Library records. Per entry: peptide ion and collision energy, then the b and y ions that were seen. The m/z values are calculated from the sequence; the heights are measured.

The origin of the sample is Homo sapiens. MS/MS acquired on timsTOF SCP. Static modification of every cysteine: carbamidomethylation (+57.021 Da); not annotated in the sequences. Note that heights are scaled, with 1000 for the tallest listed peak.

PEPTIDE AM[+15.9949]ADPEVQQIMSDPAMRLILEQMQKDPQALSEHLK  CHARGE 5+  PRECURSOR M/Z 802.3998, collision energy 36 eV
405.144   834 b4
613.330   677 y5
631.239   268 b6
726.414   79 y6
730.308   323 b7
797.452   740 y7
826.925   1000 y14^2
858.366   960 b8
986.425   472 b9
1022.563   764 y9

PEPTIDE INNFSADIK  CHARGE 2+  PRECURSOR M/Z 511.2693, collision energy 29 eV
260.197   370 y2
342.177   221 b3
375.224   569 y3
446.261   409 y4
489.246   359 b4
533.293   795 y5
680.361   1000 y6
794.404   431 y7
875.426   133 b8
908.447   702 y8

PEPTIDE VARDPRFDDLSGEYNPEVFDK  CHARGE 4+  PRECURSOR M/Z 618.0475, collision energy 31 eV
327.214   363 b3
367.690   478 y6^2
409.208   460 y3
442.241   823 b4
479.249   341 b8^2
508.277   301 y4
536.762   642 b9^2
539.294   491 b5
593.304   465 b10^2
636.820   695 b11^2
637.319   942 y5
665.331   602 b12^2
695.395   345 b6
729.852   1000 b13^2
734.372   372 y6
811.384   350 b14^2
848.415   323 y7
868.405   416 b15^2
957.490   288 b8

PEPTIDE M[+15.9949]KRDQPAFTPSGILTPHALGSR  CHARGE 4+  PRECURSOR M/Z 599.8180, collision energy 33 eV
319.172   392 y3
320.680   636 y6^2
338.166   567 b5^2
369.206   447 y7^2
386.692   548 b6^2
419.730   263 y8^2
422.211   581 b7^2
432.239   212 b3
432.257   244 y4
476.272   544 y9^2
495.745   516 b8^2
503.294   336 y5
532.814   654 y10^2
546.269   590 b9^2
547.266   359 b4
604.841   521 y12^2
640.353   253 y6
653.367   945 y13^2
666.822   461 b12^2
675.324   263 b5
703.891   318 y14^2
737.405   1000 y7
777.425   369 y15^2
838.453   470 y8
843.414   203 b7
951.537   198 y9
990.483   415 b8
1121.643   244 y11
1208.675   392 y12
1305.727   286 y13

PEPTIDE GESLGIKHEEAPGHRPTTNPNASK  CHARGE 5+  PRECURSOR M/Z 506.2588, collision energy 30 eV
234.145   627 y2
274.103   438 b3
419.225   702 y4
465.238   1000 y9^2
516.278   284 y5
543.289   473 y10^2
640.329   512 y12^2
688.855   408 y13^2
788.895   627 y15^2

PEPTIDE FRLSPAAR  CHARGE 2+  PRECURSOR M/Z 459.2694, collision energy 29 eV
414.246   649 y4
501.278   618 y5
504.293   634 b4
614.362   847 y6
672.383   1000 b6
743.420   336 b7